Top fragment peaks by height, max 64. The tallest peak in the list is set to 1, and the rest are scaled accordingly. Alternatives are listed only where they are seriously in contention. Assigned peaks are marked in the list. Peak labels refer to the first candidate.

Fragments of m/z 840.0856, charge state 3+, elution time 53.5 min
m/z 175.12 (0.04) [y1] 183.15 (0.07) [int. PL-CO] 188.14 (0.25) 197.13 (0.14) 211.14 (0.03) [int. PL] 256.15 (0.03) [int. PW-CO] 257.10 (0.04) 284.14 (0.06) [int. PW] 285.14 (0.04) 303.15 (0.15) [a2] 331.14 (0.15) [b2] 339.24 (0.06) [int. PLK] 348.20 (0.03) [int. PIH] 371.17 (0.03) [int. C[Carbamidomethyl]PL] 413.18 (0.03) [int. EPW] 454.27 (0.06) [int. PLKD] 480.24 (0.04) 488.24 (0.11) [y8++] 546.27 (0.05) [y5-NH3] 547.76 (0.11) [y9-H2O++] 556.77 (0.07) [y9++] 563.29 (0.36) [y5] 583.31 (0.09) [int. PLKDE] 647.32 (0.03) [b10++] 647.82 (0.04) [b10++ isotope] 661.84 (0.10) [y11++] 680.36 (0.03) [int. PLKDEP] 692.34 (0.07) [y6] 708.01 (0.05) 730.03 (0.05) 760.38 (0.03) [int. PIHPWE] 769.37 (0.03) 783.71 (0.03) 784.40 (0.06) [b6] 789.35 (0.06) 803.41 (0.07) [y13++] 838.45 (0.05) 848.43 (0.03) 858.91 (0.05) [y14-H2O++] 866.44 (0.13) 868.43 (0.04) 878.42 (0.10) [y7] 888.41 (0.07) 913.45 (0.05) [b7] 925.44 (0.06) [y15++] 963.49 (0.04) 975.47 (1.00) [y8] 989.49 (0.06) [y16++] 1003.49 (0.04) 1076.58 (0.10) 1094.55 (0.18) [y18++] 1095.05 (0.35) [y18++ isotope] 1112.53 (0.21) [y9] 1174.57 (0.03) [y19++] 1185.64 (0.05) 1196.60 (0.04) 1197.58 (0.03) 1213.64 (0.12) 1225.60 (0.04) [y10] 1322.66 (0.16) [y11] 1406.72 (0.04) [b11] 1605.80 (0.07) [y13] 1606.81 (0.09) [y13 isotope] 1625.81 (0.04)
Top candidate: [Carbamidomethyl]-LC[Carbamidomethyl]PLKDEPWPIHPWEPGSFR
Match probability: 85%
Modified residues: carbamidomethylation on the N-terminus and carbamidomethylation on C2
Elemental formula: C118H168N30O30S
Bond coverage: 14 of 19
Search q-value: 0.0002
Protein match: Large ribosomal subunit protein uL3m (MRPL3, P09001)
Residues: 77-96
Measured neutral mass: 2517.235 Da
Residues the ladder does not order: P3-L4, P8-W9, P16-F19

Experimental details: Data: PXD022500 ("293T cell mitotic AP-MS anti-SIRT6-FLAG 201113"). The sample was prepared from Homo sapiens. Experimental condition: strain: HEK293T; material: cells; treatment: paclitaxel (mitotic arrest); time: mitosis; medium: DMEM with 10% fetal bovine serum; extract: anti-FLAG immunoprecipitation, in-gel digest. Proteins were cut into peptides with trypsin. Instrument and fragmentation method: Q Exactive HF, HCD.